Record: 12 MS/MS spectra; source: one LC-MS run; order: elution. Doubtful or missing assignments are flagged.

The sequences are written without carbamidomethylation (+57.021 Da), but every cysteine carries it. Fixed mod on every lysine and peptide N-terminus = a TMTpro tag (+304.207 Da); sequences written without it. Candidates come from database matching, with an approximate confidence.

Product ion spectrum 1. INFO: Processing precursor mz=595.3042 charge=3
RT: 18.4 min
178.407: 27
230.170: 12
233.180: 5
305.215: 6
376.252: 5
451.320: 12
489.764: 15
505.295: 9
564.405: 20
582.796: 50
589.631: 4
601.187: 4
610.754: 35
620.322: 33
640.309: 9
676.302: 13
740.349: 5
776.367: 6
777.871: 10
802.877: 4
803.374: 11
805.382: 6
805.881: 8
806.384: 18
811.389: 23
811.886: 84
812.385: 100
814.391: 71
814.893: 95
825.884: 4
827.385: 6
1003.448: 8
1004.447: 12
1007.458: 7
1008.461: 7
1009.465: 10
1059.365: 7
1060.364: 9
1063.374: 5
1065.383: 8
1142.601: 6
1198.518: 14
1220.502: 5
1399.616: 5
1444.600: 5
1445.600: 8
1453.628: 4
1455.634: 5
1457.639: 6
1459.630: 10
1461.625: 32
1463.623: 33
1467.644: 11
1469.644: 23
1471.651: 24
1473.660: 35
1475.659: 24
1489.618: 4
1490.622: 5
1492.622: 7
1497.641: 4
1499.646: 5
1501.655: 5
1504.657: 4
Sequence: AEDGENYDIK with a sodium ion in place of a proton (+21.982 Da) (unlocalised)
Confidence in the match: 90%
Species: Homo sapiens
Ion assignments:
* 451.320 = y1+
* 564.405 = y2+
* 489.764 = y5++
* 582.796 = y7++
* 640.309 = y8++
* 376.252 = b1+
* 505.295 = b2+
* 620.322 = b3+
* 806.384 = b5+
* 1220.502 = b8+
* 589.631 = precursor-NH3+++
* 305.215 = intact tag

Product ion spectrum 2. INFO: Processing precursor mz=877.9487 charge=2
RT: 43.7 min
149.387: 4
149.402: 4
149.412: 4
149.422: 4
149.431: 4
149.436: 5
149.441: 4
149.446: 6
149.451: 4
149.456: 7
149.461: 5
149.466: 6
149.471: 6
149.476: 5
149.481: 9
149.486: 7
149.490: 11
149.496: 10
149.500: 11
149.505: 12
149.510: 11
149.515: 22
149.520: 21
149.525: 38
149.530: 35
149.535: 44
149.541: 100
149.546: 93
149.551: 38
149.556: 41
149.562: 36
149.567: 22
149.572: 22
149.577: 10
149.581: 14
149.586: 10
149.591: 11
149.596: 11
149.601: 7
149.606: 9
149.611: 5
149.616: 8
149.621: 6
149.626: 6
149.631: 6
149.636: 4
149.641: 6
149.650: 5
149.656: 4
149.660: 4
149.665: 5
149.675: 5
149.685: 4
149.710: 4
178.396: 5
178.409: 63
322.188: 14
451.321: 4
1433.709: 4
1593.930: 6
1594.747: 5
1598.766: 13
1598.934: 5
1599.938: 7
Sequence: unknown

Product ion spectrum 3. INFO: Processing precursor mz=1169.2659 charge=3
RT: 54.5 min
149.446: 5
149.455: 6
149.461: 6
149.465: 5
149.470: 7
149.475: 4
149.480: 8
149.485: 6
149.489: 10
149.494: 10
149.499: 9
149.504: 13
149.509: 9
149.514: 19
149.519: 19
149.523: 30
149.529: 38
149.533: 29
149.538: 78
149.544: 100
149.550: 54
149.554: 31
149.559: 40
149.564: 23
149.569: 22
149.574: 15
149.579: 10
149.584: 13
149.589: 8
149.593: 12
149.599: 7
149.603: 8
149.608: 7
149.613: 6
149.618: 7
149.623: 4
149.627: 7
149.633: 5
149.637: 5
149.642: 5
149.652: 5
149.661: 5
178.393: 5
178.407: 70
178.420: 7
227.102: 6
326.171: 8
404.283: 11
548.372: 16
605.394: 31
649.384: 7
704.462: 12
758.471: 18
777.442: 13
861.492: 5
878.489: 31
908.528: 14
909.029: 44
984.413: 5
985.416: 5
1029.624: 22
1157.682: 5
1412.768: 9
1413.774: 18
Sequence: TGSVQTPPDLESSEEVDAAEGAPEVVGPK via the M+2 peak
Confidence in the match: 90%
Modified residues: only the fixed ones
Elemental formula: C138[13C]14H245N33[15N]4O56
Explained intensity: 13%
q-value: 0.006
Species: Homo sapiens
Ion assignments:
* 548.372 = y2+
* 605.394 = y3+
* 704.462 = y4+
* 1029.624 = y7+
* 1157.682 = y9+
* 649.384 = b4+
* 777.442 = b5+
* 878.489 = b6+

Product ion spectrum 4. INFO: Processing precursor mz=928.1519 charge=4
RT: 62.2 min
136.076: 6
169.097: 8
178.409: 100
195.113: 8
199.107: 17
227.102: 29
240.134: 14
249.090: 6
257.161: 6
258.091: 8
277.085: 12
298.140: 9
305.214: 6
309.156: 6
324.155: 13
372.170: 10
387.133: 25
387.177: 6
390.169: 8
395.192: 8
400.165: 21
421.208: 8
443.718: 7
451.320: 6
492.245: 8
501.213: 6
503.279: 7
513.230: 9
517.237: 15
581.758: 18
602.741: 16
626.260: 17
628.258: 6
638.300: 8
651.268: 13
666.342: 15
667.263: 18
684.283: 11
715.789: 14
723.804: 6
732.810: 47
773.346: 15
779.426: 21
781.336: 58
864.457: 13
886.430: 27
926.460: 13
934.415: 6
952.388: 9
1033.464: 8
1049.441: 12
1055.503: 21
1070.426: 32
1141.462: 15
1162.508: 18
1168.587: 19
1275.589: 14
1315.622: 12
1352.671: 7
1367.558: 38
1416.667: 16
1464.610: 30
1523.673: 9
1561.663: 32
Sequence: CEYLM(diox)ELM(ox)TPAACPEPPPEAPTEDDHDEL
Confidence in the match: 35%
Ion assignments:
* 513.230 = y4+
* 628.258 = y5+
* 1070.426 = y9+
* 1141.462 = y10+
* 1367.558 = y12+
* 684.283 = y12++
* 1464.610 = y13+
* 732.810 = y13++
* 1561.663 = y14+
* 781.336 = y14++
* 1033.464 = b5+
* 1162.508 = b6+
* 1275.589 = b7+
* 1523.673 = b9+
* 723.804 = y13-H2O++
* 240.134 = internal-PAA
* 298.140 = internal-PEA
* 324.155 = internal-PEP
* 387.133 = internal-CPE
* 390.169 = internal-ELM(ox)
* 395.192 = internal-PPEA
* 400.165 = internal-PAAC
* 421.208 = internal-PEPP
* 492.245 = internal-PPPEA
* 626.260 = internal-PAACPE
* 136.076 = Imm-Y
* 305.214 = intact tag

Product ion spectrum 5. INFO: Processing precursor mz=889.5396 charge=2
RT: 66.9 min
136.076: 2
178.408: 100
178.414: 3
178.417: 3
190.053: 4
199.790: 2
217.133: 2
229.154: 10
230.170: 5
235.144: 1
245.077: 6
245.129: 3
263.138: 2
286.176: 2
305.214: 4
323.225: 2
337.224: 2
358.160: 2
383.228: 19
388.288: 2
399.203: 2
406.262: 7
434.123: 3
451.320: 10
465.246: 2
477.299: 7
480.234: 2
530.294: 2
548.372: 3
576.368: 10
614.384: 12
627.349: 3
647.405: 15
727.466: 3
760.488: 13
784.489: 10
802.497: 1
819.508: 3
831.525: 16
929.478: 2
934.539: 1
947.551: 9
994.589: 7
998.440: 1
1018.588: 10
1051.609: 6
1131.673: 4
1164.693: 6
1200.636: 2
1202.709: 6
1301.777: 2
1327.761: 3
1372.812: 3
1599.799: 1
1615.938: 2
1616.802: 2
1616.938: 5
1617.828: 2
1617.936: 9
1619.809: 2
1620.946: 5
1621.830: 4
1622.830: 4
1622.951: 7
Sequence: TAVALAYGIYK
Confidence in the match: 99%
Modified residues: only the fixed ones
Elemental formula: C72[13C]14H138N14[15N]4O21
Explained intensity: 42%
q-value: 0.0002
Ion assignments:
* 451.320 = y1+
* 614.384 = y2+
* 727.466 = y3+
* 784.489 = y4+
* 947.551 = y5+
* 1018.588 = y6+
* 1131.673 = y7+
* 1202.709 = y8+
* 1301.777 = y9+
* 1372.812 = y10+
* 406.262 = b1+
* 477.299 = b2+
* 576.368 = b3+
* 647.405 = b4+
* 760.488 = b5+
* 831.525 = b6+
* 994.589 = b7+
* 1051.609 = b8+
* 1164.693 = b9+
* 1327.761 = b10+
* 548.372 = a3+
* 136.076 = Imm-Y
* 305.214 = intact tag

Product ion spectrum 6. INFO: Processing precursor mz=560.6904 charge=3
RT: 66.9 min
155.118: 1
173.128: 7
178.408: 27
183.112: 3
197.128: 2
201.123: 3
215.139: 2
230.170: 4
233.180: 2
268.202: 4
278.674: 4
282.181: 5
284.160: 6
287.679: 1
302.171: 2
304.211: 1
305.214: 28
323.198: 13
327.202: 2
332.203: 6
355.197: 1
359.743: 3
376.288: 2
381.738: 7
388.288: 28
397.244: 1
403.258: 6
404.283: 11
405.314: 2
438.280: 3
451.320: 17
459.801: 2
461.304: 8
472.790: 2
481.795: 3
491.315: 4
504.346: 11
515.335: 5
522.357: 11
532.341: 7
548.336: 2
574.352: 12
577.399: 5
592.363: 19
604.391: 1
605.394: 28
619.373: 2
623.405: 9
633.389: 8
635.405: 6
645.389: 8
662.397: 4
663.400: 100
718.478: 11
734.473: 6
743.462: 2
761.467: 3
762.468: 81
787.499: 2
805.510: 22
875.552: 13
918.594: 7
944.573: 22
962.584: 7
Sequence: VSTAVLSIT(-h2o)AK
Confidence in the match: 85%
Modified residues: dehydration on T9
Elemental formula: C64[13C]14H136N14[15N]4O21
Explained intensity: 73%
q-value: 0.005
Species: Homo sapiens
Ion assignments:
* 451.320 = y1+
* 522.357 = y2+
* 605.394 = y3+
* 718.478 = y4+
* 359.743 = y4++
* 805.510 = y5+
* 403.258 = y5++
* 918.594 = y6+
* 459.801 = y6++
* 404.283 = b1+
* 491.315 = b2+
* 592.363 = b3+
* 663.400 = b4+
* 762.468 = b5+
* 875.552 = b6+
* 962.584 = b7+
* 504.346 = y2-H2O+
* 787.499 = y5-H2O+
* 574.352 = b3-H2O+
* 645.389 = b4-H2O+
* 944.573 = b7-H2O+
* 376.288 = a1+
* 635.405 = a4+
* 734.473 = a5+
* 173.128 = internal-LS-CO
* 183.112 = internal-LS-H2O
* 197.128 = internal-IT(-h2o)
* 201.123 = internal-LS
* 284.160 = internal-SIT(-h2o)
* 355.197 = internal-SIT(-h2o)A
* 397.244 = internal-LSIT(-h2o)
* 305.214 = intact tag

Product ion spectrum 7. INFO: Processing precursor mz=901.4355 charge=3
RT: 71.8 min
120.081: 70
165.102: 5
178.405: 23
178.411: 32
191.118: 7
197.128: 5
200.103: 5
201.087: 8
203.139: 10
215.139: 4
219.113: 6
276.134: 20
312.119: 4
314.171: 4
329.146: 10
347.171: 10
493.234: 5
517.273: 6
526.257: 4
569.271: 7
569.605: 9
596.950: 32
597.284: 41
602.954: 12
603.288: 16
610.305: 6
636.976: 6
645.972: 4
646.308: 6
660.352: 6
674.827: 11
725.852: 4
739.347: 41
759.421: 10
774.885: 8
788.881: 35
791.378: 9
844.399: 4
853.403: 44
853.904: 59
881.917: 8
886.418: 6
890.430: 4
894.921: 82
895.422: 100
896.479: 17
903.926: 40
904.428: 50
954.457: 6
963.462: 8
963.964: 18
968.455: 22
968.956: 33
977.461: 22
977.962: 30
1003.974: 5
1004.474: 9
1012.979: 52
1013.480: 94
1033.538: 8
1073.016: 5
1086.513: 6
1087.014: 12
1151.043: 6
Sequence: PEEVHHGEEEVETFAFQAEIA
Confidence in the match: 99%
Modified residues: only the fixed ones
Elemental formula: C114[13C]7H177N27[15N]2O41
Explained intensity: 76%
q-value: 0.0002
Ion assignments:
* 203.139 = y2+
* 660.352 = b3+
* 759.421 = b4+
* 896.479 = b5+
* 1033.538 = b6+
* 517.273 = b6++
* 610.305 = b8++
* 674.827 = b9++
* 739.347 = b10++
* 788.881 = b11++
* 853.403 = b12++
* 903.926 = b13++
* 977.461 = b14++
* 1012.979 = b15++
* 1086.513 = b16++
* 314.171 = y3-H2O+
* 844.399 = b12-H2O++
* 894.921 = b13-H2O++
* 968.455 = b14-H2O++
* 1003.974 = b15-H2O++
* 191.118 = internal-FA-CO
* 200.103 = internal-QA
* 201.087 = internal-AE
* 219.113 = internal-FA
* 276.134 = internal-FQ
* 329.146 = internal-QAE
* 347.171 = internal-AFQ
* 120.081 = Imm-F
* 853.904 = b12++ iso1
* 895.422 = b13-H2O++ iso1
* 904.428 = b13++ iso1
* 968.956 = b14-H2O++ iso1
* 977.962 = b14++ iso1
* 1004.474 = b15-H2O++ iso1
* 1013.480 = b15++ iso1
* 1087.014 = b16++ iso1

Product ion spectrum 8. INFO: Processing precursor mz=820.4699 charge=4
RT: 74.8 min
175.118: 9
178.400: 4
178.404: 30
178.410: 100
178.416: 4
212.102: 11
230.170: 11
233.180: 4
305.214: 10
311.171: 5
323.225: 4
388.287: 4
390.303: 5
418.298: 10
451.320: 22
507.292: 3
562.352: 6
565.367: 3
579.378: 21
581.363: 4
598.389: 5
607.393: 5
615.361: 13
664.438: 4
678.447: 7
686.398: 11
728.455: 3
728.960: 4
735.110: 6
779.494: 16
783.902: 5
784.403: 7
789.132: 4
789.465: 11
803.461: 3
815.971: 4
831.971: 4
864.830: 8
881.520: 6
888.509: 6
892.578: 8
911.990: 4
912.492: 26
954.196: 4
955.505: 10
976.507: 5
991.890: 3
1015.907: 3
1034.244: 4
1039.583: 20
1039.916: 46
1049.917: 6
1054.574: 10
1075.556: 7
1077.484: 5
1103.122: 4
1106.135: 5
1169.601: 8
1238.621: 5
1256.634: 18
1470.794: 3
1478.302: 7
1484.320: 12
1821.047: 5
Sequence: IYSLKIECGPKYPEAPPFVR via the M+2 peak
Confidence in the match: 90%
Modified residues: only the fixed ones
Elemental formula: C135[13C]21H245N29[15N]6O38S
Explained intensity: 20%
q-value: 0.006
Species: Homo sapiens
Ion assignments:
* 175.118 = y1+
* 615.361 = y5+
* 686.398 = y6+
* 912.492 = y8+
* 1075.556 = y9+
* 418.298 = b1+
* 581.363 = b2+
* 607.393 = b5++
* 728.455 = b7++
* 789.132 = b12+++
* 598.389 = b5-H2O++
* 390.303 = a1+
* 305.214 = intact tag
* 728.960 = b7++ iso1
* 789.465 = b12+++ iso1

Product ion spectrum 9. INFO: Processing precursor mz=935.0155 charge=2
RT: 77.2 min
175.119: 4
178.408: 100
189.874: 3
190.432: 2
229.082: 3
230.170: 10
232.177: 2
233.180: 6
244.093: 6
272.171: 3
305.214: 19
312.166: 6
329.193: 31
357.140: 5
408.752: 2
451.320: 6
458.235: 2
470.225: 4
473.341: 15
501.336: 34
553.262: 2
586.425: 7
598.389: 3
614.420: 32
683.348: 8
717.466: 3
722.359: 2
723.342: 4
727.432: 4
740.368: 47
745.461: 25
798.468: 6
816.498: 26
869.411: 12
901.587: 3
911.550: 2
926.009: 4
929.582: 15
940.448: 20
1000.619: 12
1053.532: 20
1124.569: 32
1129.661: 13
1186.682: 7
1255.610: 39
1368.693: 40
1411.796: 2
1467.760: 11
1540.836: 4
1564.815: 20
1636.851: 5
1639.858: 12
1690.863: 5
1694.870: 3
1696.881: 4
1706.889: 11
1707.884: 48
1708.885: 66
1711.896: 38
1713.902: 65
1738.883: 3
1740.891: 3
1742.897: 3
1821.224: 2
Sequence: PVLMALAEGPGAEGPR
Confidence in the match: 99%
Modified residues: only the fixed ones
Elemental formula: C76[13C]7H138N20[15N]2O24S
Explained intensity: 52%
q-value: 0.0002
Species: Homo sapiens
Ion assignments:
* 175.119 = y1+
* 272.171 = y2+
* 329.193 = y3+
* 458.235 = y4+
* 683.348 = y7+
* 740.368 = y8+
* 869.411 = y9+
* 940.448 = y10+
* 1053.532 = y11+
* 1124.569 = y12+
* 1255.610 = y13+
* 1368.693 = y14+
* 1467.760 = y15+
* 501.336 = b2+
* 614.420 = b3+
* 745.461 = b4+
* 816.498 = b5+
* 929.582 = b6+
* 1000.619 = b7+
* 1129.661 = b8+
* 1186.682 = b9+
* 1411.796 = b12+
* 1540.836 = b13+
* 312.166 = y3-NH3+
* 722.359 = y8-H2O+
* 723.342 = y8-NH3+
* 473.341 = a2+
* 586.425 = a3+
* 717.466 = a4+
* 901.587 = a6+
* 926.009 = precursor-H2O++
* 305.214 = intact tag

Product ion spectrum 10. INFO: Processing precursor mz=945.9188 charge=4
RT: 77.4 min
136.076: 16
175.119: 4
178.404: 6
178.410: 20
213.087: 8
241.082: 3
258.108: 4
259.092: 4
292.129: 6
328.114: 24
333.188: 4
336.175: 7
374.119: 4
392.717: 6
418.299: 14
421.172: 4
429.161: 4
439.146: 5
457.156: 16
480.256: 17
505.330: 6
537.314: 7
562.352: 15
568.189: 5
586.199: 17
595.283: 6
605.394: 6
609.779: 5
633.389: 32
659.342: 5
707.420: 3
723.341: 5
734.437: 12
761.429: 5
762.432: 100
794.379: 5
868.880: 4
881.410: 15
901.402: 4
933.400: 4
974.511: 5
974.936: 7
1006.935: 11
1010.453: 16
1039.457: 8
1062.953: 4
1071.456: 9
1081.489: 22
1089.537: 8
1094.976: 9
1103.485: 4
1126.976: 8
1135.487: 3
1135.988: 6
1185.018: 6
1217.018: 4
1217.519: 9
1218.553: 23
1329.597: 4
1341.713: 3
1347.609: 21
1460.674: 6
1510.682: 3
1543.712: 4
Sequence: LSGAEPDDEEYQEFEEM(ox)LEHAESAQDFASR via the M+1 peak
Confidence in the match: 99%
Modified residues: oxidation on M17
Elemental formula: C154[13C]7H236N38[15N]2O63S
Explained intensity: 83%
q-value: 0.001
Species: Homo sapiens
Ion assignments:
* 175.119 = y1+
* 333.188 = y3+
* 480.256 = y4+
* 595.283 = y5+
* 723.341 = y6+
* 794.379 = y7+
* 881.410 = y8+
* 1010.453 = y9+
* 1081.489 = y10+
* 1218.553 = y11+
* 609.779 = y11++
* 1460.674 = y13+
* 868.880 = y15++
* 933.400 = y16++
* 1006.935 = y17++
* 1071.456 = y18++
* 1135.487 = y19++
* 1217.018 = y20++
* 418.299 = b1+
* 505.330 = b2+
* 562.352 = b3+
* 633.389 = b4+
* 762.432 = b5+
* 974.511 = b7+
* 1089.537 = b8+
* 1510.682 = b11+
* 1543.712 = y14-CH4SO+
* 901.402 = y16-CH4SO++
* 974.936 = y17-CH4SO++
* 1039.457 = y18-CH4SO++
* 1062.953 = y18-NH3++
* 1103.485 = y19-CH4SO++
* 1126.976 = y19-NH3++
* 1185.018 = y20-CH4SO++
* 605.394 = a4+
* 734.437 = a5+
* 213.087 = internal-PD
* 241.082 = internal-EE-H2O
* 258.108 = internal-QE
* 259.092 = internal-EE
* 292.129 = internal-YQ
* 328.114 = internal-PDD
* 374.119 = internal-DEE
* 421.172 = internal-EYQ
* 457.156 = internal-EPDD
* 586.199 = internal-PDDEE
* 136.076 = Imm-Y
* 1135.988 = y19++ iso1
* 1217.519 = y20++ iso1

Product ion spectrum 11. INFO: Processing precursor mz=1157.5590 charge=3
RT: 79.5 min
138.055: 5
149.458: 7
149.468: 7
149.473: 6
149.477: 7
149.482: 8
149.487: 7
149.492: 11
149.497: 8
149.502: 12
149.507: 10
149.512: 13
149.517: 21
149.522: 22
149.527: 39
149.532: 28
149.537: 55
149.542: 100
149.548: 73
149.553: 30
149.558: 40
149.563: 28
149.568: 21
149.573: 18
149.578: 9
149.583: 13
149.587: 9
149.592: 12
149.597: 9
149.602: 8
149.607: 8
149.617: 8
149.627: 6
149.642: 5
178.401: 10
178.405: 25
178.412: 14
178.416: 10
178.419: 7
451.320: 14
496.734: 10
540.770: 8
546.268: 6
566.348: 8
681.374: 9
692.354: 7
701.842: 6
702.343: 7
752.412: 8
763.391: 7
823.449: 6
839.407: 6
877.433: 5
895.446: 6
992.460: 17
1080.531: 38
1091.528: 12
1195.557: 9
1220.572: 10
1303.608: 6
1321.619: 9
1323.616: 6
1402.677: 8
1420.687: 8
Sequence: DSANANDVETVQQLLEDGADPCAADDK via the M+1 peak
Confidence in the match: 99%
Modified residues: only the fixed ones
Elemental formula: C130[13C]14H231N35[15N]4O57S
Explained intensity: 20%
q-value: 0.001
Species: Homo sapiens
Ion assignments:
* 451.320 = y1+
* 566.348 = y2+
* 681.374 = y3+
* 752.412 = y4+
* 823.449 = y5+
* 1080.531 = y7+
* 540.770 = y7++
* 1195.557 = y8+
* 1323.616 = y10+
* 692.354 = b4+
* 763.391 = b5+
* 877.433 = b6+
* 992.460 = b7+
* 1091.528 = b8+
* 1220.572 = b9+
* 1321.619 = b10+
* 1420.687 = b11+
* 1303.608 = b10-H2O+
* 1402.677 = b11-H2O+

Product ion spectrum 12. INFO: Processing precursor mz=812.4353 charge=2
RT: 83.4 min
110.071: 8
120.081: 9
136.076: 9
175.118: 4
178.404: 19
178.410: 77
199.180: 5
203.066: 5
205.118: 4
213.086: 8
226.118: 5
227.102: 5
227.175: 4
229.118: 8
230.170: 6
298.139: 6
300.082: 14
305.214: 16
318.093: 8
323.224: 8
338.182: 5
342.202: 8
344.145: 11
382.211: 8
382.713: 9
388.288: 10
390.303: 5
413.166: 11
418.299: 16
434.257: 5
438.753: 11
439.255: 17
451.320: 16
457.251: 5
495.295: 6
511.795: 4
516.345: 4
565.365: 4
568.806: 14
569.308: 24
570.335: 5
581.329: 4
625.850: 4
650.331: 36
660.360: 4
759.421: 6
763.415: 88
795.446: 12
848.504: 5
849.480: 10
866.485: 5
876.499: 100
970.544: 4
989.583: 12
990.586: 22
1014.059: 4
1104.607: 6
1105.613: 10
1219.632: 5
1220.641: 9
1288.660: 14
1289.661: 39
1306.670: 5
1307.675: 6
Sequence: ETDLLLDDSLVS
Confidence in the match: 99%
Modified residues: only the fixed ones
Elemental formula: C64[13C]7H119N13[15N]2O27
Explained intensity: 41%
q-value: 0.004
Species: Homo sapiens
Ion assignments:
* 205.118 = y2+
* 434.257 = b1+
* 650.331 = b3+
* 763.415 = b4+
* 876.499 = b5+
* 989.583 = b6+
* 1104.607 = b7+
* 1219.632 = b8+
* 1306.670 = b9+
* 1288.660 = b9-H2O+
* 848.504 = a5+
* 300.082 = internal-DDS-H2O
* 318.093 = internal-DDS
* 342.202 = internal-DLL
* 344.145 = internal-LDD
* 305.214 = intact tag
* 1307.675 = b9+ iso1

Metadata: The specimen is from Homo sapiens. The study asks whether O-acetyl-ADP-ribose, a byproduct of sirtuin deacetylation, and related metabolites bind proteins. HCT116 cell lysates were treated with water or each metabolite, heated over a temperature gradient, and the soluble proteome was quantified in one TMTpro multiplex using a proteome integral solubility (PISA) assay. The runs are basic reversed-phase fractions of that single multiplex. Sample details: strain: HCT116; material: cell lysate; extract: soluble fraction after 48-58 °C heat gradient; multiplexed treatments: water control, O-acetyl-ADP-ribose, ADP-ribose, nicotinamide, NAD, AMP (1 mM each). Protease used: trypsin. Mass spectrometer Orbitrap Fusion Lumos, fragmentation HCD.